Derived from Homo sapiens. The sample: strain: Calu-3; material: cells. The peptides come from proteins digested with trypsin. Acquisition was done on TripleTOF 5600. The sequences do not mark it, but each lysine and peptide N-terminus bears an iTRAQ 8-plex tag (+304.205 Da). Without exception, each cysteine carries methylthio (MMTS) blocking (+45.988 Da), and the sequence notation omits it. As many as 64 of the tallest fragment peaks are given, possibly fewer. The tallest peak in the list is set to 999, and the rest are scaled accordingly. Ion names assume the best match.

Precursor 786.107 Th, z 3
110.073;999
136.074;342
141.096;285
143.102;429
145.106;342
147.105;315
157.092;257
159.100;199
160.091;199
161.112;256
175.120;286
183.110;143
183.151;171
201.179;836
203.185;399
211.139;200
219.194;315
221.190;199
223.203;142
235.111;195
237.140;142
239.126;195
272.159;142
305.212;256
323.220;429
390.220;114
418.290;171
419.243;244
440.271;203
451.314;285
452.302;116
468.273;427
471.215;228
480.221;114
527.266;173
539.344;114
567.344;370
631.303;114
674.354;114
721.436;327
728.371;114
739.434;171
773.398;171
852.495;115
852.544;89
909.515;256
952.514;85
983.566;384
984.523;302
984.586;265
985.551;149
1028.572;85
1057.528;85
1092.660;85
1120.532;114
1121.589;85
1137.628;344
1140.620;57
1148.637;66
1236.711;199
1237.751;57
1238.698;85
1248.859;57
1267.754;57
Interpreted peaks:
- y1, 175.12
- y4, 527.27
- y6, 773.40
- b1, 468.27
- b2, 567.34
- b4, 739.43
- b8, 1137.63
- b9, 1236.71
- a2, 539.34
- internal VAT, 272.16
- H immonium, 110.07
- Y immonium, 136.07
- intact tag, 305.21
Interpretation: YVATLGVEVHPLVFHTNR
Estimated confidence: strong
Competing matches: none
Modifications: only the fixed ones
Chemical formula: C102[13C]7H170N29[15N]O28
Calculated monoisotopic mass: 2355.3006 Da
Bond coverage: 8 of 17
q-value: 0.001
Protein: GTP-binding nuclear protein Ran (RAN, P62826)
Position in protein: 39-56
Organism: Homo sapiens
Order not shown by the fragments: A3-T4, L5-E8, H10-L12, V13-F14, H15-N17